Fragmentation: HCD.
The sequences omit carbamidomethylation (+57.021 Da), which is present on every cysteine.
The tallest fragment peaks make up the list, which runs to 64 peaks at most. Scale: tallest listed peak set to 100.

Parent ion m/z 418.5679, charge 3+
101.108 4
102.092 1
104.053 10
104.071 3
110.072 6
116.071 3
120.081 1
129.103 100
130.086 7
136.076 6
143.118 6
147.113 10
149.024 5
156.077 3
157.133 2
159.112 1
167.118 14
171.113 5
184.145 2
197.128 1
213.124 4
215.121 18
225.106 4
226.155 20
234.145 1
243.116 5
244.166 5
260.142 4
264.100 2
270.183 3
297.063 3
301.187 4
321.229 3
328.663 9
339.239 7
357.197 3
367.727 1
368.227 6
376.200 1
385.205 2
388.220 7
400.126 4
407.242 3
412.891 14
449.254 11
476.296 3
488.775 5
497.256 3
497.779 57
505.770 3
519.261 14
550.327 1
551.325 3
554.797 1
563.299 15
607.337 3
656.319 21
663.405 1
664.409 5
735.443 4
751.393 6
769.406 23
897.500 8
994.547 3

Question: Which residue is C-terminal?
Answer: K = lysine.

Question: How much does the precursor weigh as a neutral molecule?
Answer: The calculation (m/z − 1.00728) × 3 returns 1252.682 Da.

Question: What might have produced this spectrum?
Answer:
#1 KMPKIHMSGPK	high, 99%

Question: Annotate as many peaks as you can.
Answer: 147.113 (y1), 244.166 (y2), 301.187 (y3), 388.220 (y4), 519.261 (y5), 656.319 (y6), 328.663 (y6++), 769.406 (y7), 385.205 (y7++), 897.500 (y8), 449.254 (y8++), 994.547 (y9), 497.779 (y9++), 563.299 (y10++), 260.142 (b2), 357.197 (b3), 505.770 (b9++), 129.103 (y1-H2O), 130.086 (y1-NH3), 226.155 (y2-H2O), 751.393 (y7-H2O), 376.200 (y7-H2O++), 488.775 (y9-H2O++), 243.116 (b2-NH3), 234.145 (b4-H2O++), 497.256 (b9-NH3++), 101.108 (a1), 412.891 (p-NH3+++), 339.239 (internal PKI), 476.296 (internal PKIH), 607.337 (internal PKIHM), 104.053 (immonium M), 110.072 (immonium H)